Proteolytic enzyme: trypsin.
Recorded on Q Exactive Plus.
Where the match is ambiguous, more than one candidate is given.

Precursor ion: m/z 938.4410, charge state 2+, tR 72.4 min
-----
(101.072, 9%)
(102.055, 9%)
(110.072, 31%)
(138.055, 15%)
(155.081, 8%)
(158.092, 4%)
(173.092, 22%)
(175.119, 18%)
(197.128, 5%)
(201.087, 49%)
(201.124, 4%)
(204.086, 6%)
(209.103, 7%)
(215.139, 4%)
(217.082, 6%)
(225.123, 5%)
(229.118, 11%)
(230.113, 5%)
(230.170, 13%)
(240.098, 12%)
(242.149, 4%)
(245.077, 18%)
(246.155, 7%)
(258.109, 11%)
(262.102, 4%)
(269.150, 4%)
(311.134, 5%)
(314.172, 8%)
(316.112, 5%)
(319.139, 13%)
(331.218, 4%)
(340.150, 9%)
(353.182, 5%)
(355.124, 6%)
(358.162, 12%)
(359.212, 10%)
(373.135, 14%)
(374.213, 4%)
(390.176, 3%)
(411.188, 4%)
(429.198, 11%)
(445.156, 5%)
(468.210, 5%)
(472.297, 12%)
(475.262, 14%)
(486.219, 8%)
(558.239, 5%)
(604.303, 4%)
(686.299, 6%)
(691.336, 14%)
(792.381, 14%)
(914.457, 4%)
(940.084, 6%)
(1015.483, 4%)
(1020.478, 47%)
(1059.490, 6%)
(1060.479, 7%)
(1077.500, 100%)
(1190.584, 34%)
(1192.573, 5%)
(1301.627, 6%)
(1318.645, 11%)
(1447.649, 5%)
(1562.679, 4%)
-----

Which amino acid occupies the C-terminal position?
R = arginine.

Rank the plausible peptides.
AELDEQLGPMTSETQAR (prob. 99%)

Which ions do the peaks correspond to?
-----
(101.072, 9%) Q immonium
(102.055, 9%) E immonium
(110.072, 31%) ?
(138.055, 15%) ?
(155.081, 8%) internal-GP
(158.092, 4%) y1-NH3
(173.092, 22%) a2
(175.119, 18%) y1
(197.128, 5%) ?
(201.087, 49%) b2
(201.124, 4%) internal-LD-CO
(204.086, 6%) ?
(209.103, 7%) ?
(215.139, 4%) ?
(217.082, 6%) internal-SE
(225.123, 5%) ?
(229.118, 11%) internal-LD
(230.113, 5%) internal-TQ
(230.170, 13%) ?
(240.098, 12%) internal-EQ-H2O
(242.149, 4%) internal-QL
(245.077, 18%) internal-DE
(246.155, 7%) y2
(258.109, 11%) internal-EQ
(262.102, 4%) ?
(269.150, 4%) ?
(311.134, 5%) ?
(314.172, 8%) b3
(316.112, 5%) ?
(319.139, 13%) ?
(331.218, 4%) ?
(340.150, 9%) internal-ELD-H2O
(353.182, 5%) ?
(355.124, 6%) internal-DEQ-H2O
(358.162, 12%) internal-ELD
(359.212, 10%) ?
(373.135, 14%) internal-DEQ
(374.213, 4%) y3
(390.176, 3%) ?
(411.188, 4%) b4-H2O
(429.198, 11%) b4
(445.156, 5%) ?
(468.210, 5%) ?
(472.297, 12%) ?
(475.262, 14%) y4
(486.219, 8%) internal-LDEQ
(558.239, 5%) b5
(604.303, 4%) y5
(686.299, 6%) b6
(691.336, 14%) y6
(792.381, 14%) y7
(914.457, 4%) ?
(940.084, 6%) ?
(1015.483, 4%) ?
(1020.478, 47%) y9
(1059.490, 6%) y10-H2O
(1060.479, 7%) y10-NH3
(1077.500, 100%) y10
(1190.584, 34%) y11
(1192.573, 5%) ?
(1301.627, 6%) y12-NH3
(1318.645, 11%) y12
(1447.649, 5%) ?
(1562.679, 4%) ?
-----

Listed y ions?
y1, y2, y3, y4, y5, y6, y7, y9, y10, y11 and y12.